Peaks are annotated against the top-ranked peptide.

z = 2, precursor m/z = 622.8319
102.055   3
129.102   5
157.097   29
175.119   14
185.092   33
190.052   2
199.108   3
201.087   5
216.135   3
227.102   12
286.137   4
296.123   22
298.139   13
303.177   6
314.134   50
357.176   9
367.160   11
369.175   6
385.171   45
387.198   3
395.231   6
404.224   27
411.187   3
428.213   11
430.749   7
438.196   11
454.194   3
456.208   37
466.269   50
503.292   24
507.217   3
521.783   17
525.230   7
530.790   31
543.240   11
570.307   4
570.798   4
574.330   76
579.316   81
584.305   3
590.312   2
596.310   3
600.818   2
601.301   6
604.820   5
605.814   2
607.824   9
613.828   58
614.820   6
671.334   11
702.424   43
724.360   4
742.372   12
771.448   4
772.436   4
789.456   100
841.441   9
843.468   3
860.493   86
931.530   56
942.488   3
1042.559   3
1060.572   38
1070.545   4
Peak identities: 789.456 (y7) | 860.493 (y8) | 579.316 (y11++) | 574.330 (y5) | 613.828 (precursor-H2O++) | 931.530 (y9) | 314.134 (b3) | 466.269 (y9++) | 385.171 (b4) | 702.424 (y6) | 1060.572 (y10) | 456.208 (b5) | 185.092 (b2) | 530.790 (y10++) | 157.097 (a2) | 404.224 (y3) | 503.292 (y4) | 296.123 (b3-H2O) | 521.783 (y10-H2O++) | 175.119 (y1) | 298.139 (int PEA) | 227.102 (int PE) | 742.372 (b8) | 543.240 (b6) | 671.334 (b7) | 438.196 (b5-H2O) | 428.213 (a5) | 367.160 (b4-H2O) | 841.441 (b9) | 357.176 (a4) | 525.230 (b6-H2O) | 430.749 (y8++) | 369.175 (int PEAA) | 303.177 (y2) | 395.231 (y7++) | 201.087 (int EA) | 570.307 (y11-H2O++) | 570.798 (y11-NH3++) | 724.360 (b8-H2O) | 771.448 (y7-H2O) | 1070.545 (b11) | 286.137 (a3) | 772.436 (y7-NH3) | 102.055 (immonium E) | 1042.559 (y10-H2O) | 216.135 (int SK) | 387.198 (y3-NH3) | 942.488 (b10) | 199.108 (int PE-CO) | 584.305 (int PEAASK) | 843.468 (y8-NH3)
Top candidate: SPEAASKAVTQR, probability 99%
Mods: none; Chemical formula: C51H89N17O19; Precursor neutral mass: 1243.649 Da; Order taken from the database: none

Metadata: Fragmentation method: HCD. Material: synthetic peptides.